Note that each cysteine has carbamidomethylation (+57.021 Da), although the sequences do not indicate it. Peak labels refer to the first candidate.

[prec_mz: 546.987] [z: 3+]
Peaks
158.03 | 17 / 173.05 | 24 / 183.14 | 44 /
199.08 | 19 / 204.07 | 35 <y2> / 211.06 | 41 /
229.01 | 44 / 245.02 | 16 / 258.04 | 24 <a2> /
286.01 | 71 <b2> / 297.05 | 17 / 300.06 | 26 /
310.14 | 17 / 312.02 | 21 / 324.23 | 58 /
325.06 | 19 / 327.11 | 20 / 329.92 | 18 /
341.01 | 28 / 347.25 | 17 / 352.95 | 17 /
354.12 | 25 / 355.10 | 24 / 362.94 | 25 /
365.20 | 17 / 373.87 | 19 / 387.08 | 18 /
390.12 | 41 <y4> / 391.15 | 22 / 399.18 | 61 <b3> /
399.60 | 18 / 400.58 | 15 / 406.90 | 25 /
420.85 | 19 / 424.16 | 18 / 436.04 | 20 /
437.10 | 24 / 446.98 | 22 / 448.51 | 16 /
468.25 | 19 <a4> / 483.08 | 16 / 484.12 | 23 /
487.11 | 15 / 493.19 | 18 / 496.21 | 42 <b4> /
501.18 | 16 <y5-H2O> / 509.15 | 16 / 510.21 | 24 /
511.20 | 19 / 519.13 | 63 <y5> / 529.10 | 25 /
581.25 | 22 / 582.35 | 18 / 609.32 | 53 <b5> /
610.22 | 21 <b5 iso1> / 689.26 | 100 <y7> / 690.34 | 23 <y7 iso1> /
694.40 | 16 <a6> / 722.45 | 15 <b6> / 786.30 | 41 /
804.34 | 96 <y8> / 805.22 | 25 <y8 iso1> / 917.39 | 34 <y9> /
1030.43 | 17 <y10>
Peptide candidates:
- VWLPIIIDGLESVGK - 0.99
Calculated monoisotopic mass: 1637.9392 Da
Matched intensity: 43%
Bond coverage: 10 of 14
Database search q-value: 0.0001
Source protein: Calcium-translocating P-type ATPase, PMCA-type (Tery_4809, Q10VG7)
Organism: Trichodesmium erythraeum
Observed mass: 1637.939 Da

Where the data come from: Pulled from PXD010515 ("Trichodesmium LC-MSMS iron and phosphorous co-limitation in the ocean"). Biological source: Trichodesmium erythraeum IMS101. Sample conditions: strain: IMS101. The proteins were cleaved with trypsin. What were the spectra measured on? Orbitrap Fusion. Fragment m/z values are accurate only to about 0.5.